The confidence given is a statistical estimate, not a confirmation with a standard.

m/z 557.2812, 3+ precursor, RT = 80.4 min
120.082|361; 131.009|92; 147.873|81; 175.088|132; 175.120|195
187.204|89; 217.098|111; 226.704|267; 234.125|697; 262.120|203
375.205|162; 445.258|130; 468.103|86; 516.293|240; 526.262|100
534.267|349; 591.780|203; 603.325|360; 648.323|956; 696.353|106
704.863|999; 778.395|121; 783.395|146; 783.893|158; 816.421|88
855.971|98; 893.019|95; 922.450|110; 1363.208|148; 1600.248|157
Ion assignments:
120.082 immonium F
175.120 y1
234.125 a2
262.120 b2
375.205 b3
445.258 y4
516.293 y5
591.780 y11^2+
603.325 y6
648.323 y12^2+
696.353 y13-NH3^2+
704.863 y13^2+
778.395 y14^2+
Rank 1: NFILDQTNVSAAAQR plus a sodium ion in place of a proton (+21.982 Da), site not determined
Conf.: very likely
Protein match: Heterogeneous nuclear ribonucleoprotein U (HNRNPU, Q00839)
Taxon: Homo sapiens
Observed mass: 1668.822 Da

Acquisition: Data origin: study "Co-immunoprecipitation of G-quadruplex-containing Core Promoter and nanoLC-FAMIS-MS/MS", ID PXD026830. Sample source (organism): Homo sapiens. Sample conditions: strain: HEK293T; material: nuclear extract; extract: pull-down with biotinylated G4-containing core promoter DNA; treatment: TMPyP4; dose: 20 µM. For digestion, trypsin was used. Measured on Orbitrap Exploris 480 (HCD).